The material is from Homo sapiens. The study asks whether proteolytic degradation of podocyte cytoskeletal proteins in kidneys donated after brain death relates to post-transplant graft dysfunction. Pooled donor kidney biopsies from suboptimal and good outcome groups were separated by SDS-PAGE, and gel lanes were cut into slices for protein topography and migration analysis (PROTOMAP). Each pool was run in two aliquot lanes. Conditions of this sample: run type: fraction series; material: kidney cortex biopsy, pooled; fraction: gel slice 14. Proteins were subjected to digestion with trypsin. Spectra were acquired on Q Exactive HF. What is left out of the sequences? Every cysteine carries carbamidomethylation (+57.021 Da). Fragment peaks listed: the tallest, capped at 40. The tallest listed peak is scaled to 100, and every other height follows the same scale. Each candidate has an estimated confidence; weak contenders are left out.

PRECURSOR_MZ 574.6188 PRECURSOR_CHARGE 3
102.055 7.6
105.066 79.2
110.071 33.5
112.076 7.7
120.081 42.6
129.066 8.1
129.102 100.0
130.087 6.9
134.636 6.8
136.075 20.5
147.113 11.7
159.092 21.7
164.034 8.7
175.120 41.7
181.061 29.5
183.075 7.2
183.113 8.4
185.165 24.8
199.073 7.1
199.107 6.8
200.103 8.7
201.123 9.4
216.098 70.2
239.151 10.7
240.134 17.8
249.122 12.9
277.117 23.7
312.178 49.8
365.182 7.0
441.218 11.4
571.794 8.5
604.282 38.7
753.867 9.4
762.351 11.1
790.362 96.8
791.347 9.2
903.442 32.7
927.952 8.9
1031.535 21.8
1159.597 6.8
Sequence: SQFEAQKIWYEHR
Chance of being right: 99%
Other possibilities: none
Modifications: none
Molecular formula: C79H112N22O22
Monoisotopic mass: 1720.8322 Da
Mass error: +1.4 ppm
Intensity explained: 60%
Bond coverage: 9 of 12
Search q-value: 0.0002
Source protein: Isocitrate dehydrogenase [NADP] cytoplasmic (IDH1, O75874)
Residues: 237-249
Observed mass: 1720.835 Da
Order not fixed by the main ion series: S1-Q2, F3-A5
Marked peaks: {"102.06": "imm(E)", "110.07": "imm(H)", "120.08": "imm(F)", "136.08": "imm(Y)", "159.09": "imm(W)", "175.12": "y1", "199.07": "b2-NH3", "200.10": "int(AQ)", "216.10": "b2", "249.12": "int(FE-CO)", "277.12": "int(FE)", "312.18": "y2", "441.22": "y3", "571.79": "y8-NH3(2+)", "604.28": "y4", "753.87": "y11(2+)", "790.36": "y5", "903.44": "y6", "1031.54": "y7", "1159.60": "y8"}